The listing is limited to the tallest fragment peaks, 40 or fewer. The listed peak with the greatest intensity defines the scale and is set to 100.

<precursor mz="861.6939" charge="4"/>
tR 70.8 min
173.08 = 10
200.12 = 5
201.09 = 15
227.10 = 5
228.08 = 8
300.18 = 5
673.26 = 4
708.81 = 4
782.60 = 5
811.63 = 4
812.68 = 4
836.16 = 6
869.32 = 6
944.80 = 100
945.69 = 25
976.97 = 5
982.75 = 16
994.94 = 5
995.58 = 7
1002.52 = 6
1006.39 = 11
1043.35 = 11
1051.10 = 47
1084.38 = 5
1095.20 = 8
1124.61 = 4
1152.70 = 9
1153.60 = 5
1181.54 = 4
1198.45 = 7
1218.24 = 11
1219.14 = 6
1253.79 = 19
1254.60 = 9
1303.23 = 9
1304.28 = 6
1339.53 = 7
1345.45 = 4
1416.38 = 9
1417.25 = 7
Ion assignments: 994.94 y17^2, 1051.10 y18^2, 1152.70 y20^2, 1218.24 y21^2, 812.68 y21^3, 1253.79 y22^2, 836.16 y22^3, 1303.23 y23^2, 869.32 y23^3, 1416.38 y25^2, 944.80 y25^3, 982.75 y26^3, 1006.39 y27^3, 201.09 b2, 300.18 b3, 1124.61 y10-18, 173.08 a2, 1095.20 b20^2 or y19^2
Rank 1: SLVQANPEVAMDSIVHMTQHISPTQRAEVVR
Estimated probability: 90%
Modifications: none
Calculated monoisotopic mass: 3442.7449 Da
Bonds covered: 11 of 30
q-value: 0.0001
Protein's organism: Mus musculus
Measured neutral mass: 3442.746 Da

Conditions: The proteins were cleaved with trypsin. Fragmentation: HCD; instrument: Orbitrap Fusion. Fragments were measured at unit resolution, so match them within 0.5 m/z.